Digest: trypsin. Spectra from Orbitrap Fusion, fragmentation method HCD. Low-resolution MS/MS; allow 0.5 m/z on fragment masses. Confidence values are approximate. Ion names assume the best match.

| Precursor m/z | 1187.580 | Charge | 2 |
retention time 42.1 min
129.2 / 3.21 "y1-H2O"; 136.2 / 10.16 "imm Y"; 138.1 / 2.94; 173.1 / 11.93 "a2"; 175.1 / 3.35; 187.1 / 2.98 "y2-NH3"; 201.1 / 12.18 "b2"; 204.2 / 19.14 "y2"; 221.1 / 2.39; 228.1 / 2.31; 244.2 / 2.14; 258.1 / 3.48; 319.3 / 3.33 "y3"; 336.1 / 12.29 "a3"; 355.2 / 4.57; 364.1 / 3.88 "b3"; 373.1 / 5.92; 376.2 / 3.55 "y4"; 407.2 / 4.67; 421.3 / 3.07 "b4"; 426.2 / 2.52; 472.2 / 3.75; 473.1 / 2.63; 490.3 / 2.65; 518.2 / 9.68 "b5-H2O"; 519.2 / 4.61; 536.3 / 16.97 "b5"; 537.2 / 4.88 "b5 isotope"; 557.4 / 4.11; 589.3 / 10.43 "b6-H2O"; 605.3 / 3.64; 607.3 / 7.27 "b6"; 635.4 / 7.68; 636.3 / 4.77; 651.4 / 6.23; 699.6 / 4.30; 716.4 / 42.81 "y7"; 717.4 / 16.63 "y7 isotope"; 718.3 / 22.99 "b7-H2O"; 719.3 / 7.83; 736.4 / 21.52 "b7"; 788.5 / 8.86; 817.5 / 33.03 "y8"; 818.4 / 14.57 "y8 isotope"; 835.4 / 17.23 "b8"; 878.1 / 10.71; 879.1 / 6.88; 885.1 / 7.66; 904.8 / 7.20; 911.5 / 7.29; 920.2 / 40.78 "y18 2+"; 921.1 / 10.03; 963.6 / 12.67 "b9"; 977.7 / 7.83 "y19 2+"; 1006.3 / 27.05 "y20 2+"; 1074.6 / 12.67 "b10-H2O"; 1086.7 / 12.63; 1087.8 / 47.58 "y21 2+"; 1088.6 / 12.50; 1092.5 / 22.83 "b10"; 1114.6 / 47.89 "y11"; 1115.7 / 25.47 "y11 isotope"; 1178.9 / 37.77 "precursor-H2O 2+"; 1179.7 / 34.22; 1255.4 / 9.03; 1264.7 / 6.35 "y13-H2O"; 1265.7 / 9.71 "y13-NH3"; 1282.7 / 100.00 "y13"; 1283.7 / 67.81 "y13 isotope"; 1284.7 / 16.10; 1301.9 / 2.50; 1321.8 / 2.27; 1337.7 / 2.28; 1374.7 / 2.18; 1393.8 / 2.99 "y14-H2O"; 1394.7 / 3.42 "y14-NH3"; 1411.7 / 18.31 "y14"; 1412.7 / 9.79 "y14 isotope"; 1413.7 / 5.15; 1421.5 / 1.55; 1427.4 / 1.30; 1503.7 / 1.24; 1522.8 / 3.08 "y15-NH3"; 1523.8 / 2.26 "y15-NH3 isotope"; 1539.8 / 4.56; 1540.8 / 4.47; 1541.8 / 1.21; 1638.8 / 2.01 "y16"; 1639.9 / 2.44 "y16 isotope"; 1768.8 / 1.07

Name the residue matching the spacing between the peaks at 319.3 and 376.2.
They sit 56.9 apart, and that matches glycine (G) (residue mass 57.0).

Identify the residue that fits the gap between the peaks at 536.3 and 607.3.
Gap: 71.0 | Match: alanine (A) | Residue mass: 71.0

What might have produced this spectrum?
SIYGDAEVQEPAPSLTPSRGDGK
Probability: 0.99
Next best: none found

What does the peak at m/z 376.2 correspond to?
The ion at m/z 376.2 is y4, corresponding to the last 4 residues (GDGK), charge 1+.

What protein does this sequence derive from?
MISP family member 3 (Misp3, A0A087WQ89), residues 166 to 188.

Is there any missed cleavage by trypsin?
The missed-cleavage count is 1, with no cut after R19.

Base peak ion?
The identity of the m/z 1282.7 peak is y13: the last 13 residues (PAPSLTPSRGDGK), charge 1+.